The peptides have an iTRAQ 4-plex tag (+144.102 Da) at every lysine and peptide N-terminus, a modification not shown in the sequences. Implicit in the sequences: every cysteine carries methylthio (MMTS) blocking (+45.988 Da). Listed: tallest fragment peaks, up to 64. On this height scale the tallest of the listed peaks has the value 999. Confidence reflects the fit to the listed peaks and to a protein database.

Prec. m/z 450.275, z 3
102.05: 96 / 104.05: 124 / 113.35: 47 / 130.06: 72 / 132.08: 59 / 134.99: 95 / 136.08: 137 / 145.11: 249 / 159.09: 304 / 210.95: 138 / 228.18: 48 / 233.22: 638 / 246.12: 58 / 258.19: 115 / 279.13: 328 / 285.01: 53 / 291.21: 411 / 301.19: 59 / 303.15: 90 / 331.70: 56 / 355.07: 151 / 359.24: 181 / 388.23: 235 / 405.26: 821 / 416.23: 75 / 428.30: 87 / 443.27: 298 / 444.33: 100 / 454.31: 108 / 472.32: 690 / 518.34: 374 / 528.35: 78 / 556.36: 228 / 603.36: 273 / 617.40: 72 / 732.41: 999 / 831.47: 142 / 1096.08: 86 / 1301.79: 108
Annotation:
imm. E 102.05
imm. M 104.05
whole tag 145.11
b1 258.19
y1 291.21
b2 359.24
y2-NH3 388.23
y2 405.26
a3 444.33
b3-H2O 454.31
b3 472.32
y3 518.34
b4 603.36
b5 732.41
b6 831.47
Possible identities:
#1 LTLMEVINK (99%)
Modifications: only the fixed ones
Elemental formula: C55[13C]6H109N13[15N]2O16S
Theoretical neutral mass: 1347.8039 Da
Neutral mass: 1347.803 Da

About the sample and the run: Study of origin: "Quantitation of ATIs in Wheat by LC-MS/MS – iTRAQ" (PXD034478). Species in the dataset: Triticum aestivum and Triticum turgidum subsp. durum. Sample conditions: material: wholemeal flour (grain); extract: total extractable protein (50% 1-propanol, Tris-HCl, DTT), tryptic peptides; itraq mix: control cultivar (114, 116) and ATI-silenced line (115, 117). Enzymatic digestion was performed using trypsin. Acquisition instrument: Q Exactive HF.